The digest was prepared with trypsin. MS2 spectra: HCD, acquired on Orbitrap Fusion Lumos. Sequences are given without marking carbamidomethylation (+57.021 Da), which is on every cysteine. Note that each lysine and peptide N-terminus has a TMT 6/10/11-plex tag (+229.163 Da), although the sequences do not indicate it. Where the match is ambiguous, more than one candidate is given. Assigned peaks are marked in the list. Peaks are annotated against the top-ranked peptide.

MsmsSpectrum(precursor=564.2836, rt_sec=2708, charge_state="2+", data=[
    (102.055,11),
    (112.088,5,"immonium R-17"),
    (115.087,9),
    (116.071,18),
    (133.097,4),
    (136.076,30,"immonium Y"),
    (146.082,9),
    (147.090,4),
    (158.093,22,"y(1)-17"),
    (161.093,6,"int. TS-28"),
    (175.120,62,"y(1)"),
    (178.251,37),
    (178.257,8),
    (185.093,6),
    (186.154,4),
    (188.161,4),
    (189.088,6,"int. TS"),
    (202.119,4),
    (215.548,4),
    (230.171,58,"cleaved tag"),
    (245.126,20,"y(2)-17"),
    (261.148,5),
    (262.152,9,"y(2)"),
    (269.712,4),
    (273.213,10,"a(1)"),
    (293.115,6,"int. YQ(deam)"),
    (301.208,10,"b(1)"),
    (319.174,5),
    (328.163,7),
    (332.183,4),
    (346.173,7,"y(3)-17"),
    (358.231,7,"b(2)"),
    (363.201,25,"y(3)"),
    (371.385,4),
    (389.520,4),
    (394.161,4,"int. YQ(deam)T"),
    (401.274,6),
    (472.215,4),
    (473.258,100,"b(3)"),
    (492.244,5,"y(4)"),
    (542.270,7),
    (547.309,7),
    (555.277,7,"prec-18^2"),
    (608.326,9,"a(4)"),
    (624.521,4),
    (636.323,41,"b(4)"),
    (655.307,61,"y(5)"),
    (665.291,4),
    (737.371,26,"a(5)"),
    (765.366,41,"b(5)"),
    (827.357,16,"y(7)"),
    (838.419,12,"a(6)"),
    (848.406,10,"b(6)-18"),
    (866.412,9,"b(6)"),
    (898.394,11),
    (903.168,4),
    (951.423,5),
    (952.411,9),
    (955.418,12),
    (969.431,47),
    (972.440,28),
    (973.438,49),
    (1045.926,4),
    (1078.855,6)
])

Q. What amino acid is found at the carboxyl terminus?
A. Arginine, symbol R.

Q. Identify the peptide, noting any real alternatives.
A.
#1 AGDYQ(deam)TSR: 0.99

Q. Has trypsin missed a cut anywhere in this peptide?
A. None present.

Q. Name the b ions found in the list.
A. b1, b2, b3, b4, b5 and b6.

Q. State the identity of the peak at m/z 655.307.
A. The ion at m/z 655.307 is y(5), corresponding to the last 5 residues (YQTSR), charge 1+.

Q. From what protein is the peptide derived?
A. Extracellular solute-binding protein family 5 (Dhaf_3016, B8FZX8), residues 436 to 443.